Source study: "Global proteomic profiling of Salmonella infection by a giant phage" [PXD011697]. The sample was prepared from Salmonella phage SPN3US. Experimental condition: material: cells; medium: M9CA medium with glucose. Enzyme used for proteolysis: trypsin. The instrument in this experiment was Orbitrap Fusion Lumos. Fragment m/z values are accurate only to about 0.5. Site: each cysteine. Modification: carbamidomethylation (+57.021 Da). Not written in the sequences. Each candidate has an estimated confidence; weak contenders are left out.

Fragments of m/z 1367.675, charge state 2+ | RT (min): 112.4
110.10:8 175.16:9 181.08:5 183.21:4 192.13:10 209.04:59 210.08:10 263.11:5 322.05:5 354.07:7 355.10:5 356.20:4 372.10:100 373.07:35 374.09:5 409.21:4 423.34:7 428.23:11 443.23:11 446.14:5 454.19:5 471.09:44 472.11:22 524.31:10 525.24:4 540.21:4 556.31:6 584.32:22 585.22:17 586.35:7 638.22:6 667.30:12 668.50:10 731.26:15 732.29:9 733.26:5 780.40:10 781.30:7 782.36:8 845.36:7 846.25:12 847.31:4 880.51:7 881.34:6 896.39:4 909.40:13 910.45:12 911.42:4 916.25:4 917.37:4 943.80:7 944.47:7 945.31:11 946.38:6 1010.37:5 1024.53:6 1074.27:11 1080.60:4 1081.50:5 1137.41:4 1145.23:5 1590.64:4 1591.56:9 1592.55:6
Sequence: AHYVLM(ox)NVEAPQEVIDELE(me)TTFR (90%)
Modifications: oxidation on M6 and methylation on E19
Calculated monoisotopic mass: 2733.3320 Da
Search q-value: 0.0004
Order taken from the database: A1-H2, E9-A10, P11-V14
Ions assigned: 372.10 (b3) | 209.04 (b2) | 471.09 (b4) | 373.07 (b3 iso1) | 584.32 (b5) | 731.26 (b6) | 909.40 (y7) | 667.30 (y5) | 443.23 (a4) | 945.31 (y16++) | 780.40 (y6) | 524.31 (y4) | 732.29 (b6 iso1) | 175.16 (y1) | 110.10 (imm. H) | 944.47 (b8) | 423.34 (y3) | 845.36 (b7) | 354.07 (b3-H2O) | 556.31 (a5) | 1024.53 (y8) | 322.05 (y2) | 454.19 (b4-NH3) | 181.08 (a2) | 525.24 (y4 iso1) | 1137.41 (y9) | 1590.64 (y13)